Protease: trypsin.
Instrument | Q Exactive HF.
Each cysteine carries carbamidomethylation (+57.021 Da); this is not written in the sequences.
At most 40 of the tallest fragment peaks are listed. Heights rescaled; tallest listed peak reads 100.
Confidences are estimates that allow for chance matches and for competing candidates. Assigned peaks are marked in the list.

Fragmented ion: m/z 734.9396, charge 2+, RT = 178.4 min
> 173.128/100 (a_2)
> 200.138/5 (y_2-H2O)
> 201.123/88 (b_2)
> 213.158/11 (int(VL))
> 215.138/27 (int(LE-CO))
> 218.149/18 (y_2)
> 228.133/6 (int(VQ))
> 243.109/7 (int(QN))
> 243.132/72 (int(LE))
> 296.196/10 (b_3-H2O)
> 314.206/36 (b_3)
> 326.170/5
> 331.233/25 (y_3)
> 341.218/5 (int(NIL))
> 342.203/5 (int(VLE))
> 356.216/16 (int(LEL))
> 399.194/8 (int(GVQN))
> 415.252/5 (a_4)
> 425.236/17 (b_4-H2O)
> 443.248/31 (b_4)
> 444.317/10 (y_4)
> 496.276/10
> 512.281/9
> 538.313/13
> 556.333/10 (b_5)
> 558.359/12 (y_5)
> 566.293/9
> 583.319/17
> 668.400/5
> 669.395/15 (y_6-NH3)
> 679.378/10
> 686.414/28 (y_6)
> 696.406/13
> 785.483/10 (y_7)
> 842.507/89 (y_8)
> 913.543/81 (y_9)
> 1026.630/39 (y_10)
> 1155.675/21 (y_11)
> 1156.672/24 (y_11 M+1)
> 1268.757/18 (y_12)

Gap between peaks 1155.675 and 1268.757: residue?
The interval measures 113.082 and matches leucine or isoleucine (L/I), residue mass 113.084.

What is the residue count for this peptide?
It contains 14 residues.

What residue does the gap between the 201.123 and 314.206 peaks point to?
With a residue mass of 113.084, leucine or isoleucine (L/I) matches the gap of 113.083.

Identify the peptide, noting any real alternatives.
TVLELAGVQNILAK 99%

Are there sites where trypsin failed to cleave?
No missed cleavages.

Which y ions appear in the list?
y2, y3, y4, y5, y6, y7, y8, y9, y10, y11 and y12.

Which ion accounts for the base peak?
The ion a_2 gives the peak at m/z 173.128; it corresponds to the first 2 residues (TV), charge 1+, minus CO.